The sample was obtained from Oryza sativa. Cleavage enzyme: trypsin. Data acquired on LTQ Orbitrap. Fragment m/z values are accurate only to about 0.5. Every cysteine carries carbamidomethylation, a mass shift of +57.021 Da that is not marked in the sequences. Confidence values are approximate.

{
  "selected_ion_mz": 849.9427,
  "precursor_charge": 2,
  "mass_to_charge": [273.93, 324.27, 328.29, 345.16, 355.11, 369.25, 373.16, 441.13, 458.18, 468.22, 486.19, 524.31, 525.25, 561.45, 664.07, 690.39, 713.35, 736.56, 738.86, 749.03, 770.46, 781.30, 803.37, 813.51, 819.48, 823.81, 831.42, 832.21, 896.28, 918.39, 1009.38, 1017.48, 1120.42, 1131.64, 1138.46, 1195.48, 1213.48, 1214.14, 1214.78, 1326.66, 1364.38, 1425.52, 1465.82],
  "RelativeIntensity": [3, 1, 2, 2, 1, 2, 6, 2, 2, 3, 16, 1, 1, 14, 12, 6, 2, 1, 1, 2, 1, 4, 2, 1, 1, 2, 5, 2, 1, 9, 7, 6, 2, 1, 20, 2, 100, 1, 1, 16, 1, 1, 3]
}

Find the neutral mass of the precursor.
By the relation M = (m/z − 1.00728) × 2, M is 1697.871 Da.

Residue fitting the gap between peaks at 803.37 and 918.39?
The residue mass of aspartate (D) is 115.03, which matches the gap of 115.02.

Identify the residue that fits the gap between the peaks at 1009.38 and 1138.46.
The spacing of 129.08 matches glutamate (E), whose residue mass is 129.04.

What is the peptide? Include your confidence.
1) DSAVLPVVDLEPETSK, probability 99%

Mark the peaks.
y5 = 561.45, y6 = 690.39, y7 = 803.37, y8 = 918.39, y9 = 1017.48, y11 = 1213.48, y12 = 1326.66, y14(2+) = 749.03, b3 = 273.93, b4 = 373.16, b5 = 486.19, b8 = 781.30, b10 = 1009.38, b11 = 1138.46, b14 = 1465.82, b5-H2O = 468.22, b11-H2O = 1120.42, a4 = 345.16, y12(2+) or b7-H2O = 664.07

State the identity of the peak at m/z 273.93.
That's b3 at m/z 273.93, in other words the first 3 residues (DSA), charge 1+.

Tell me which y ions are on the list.
y5, y6, y7, y8, y9, y11, y12 and y14.

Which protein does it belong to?
Nuclear matrix constituent protein 1a (NMCP1A, Q0DY81), residues 900 to 915 (other genes whose proteins hold it: 1).

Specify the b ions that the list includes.
b3, b4, b5, b8, b10, b11 and b14.